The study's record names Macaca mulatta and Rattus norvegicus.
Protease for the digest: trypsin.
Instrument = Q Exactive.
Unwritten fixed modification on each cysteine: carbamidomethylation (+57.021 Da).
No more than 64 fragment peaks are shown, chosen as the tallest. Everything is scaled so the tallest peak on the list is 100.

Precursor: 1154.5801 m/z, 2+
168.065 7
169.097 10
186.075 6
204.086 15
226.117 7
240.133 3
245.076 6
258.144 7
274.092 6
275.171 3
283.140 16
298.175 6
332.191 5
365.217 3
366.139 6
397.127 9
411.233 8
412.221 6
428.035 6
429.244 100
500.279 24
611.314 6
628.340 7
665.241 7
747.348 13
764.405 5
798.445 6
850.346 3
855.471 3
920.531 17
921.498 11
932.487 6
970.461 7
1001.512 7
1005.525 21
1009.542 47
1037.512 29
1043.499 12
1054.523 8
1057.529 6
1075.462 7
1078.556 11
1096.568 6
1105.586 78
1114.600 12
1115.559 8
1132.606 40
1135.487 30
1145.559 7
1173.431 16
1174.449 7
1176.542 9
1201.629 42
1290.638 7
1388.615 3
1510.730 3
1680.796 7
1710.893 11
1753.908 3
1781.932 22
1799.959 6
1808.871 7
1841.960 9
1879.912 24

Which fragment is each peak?
275.17 (y2), 332.19 (y3), 429.24 (y4), 500.28 (y5), 628.34 (y6), 798.45 (y8), 855.47 (y9), 1009.54 (y11), 1176.54 (y12), 1388.62 (y14), 970.46 (y19++), 1054.52 (y21++), 298.18 (b3), 920.53 (b9), 1132.61 (b11), 1680.80 (b17), 1808.87 (b18), 1879.91 (b19), 258.14 (y2-NH3), 411.23 (y4-H2O), 412.22 (y4-NH3), 611.31 (y6-NH3), 1078.56 (y12-H3PO4), 1290.64 (y14-H3PO4), 1841.96 (y19-H3PO4), 921.50 (y19-H3PO4++), 1005.53 (y21-H3PO4++), 1114.60 (b11-H2O), 1201.63 (b12-H3PO4), 747.35 (b15-NH3++), 1710.89 (b18-H3PO4), 1781.93 (b19-H3PO4), 1105.59 (precursor-H3PO4++), 1145.56 (precursor-H2O++), 169.10 (internal-PA), 226.12 (internal-APG), 283.14 (internal-PGQ), 365.22 (internal-PAPV)

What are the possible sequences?
SLPAPVAQRPDS[Phospho]PGGGLQAPGQK
Match probability: 99%
Other candidates: none in contention

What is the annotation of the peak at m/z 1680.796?
m/z 1680.796 = b17; the first 17 residues (SLPAPVAQRPDSPGGGL), charge 1+.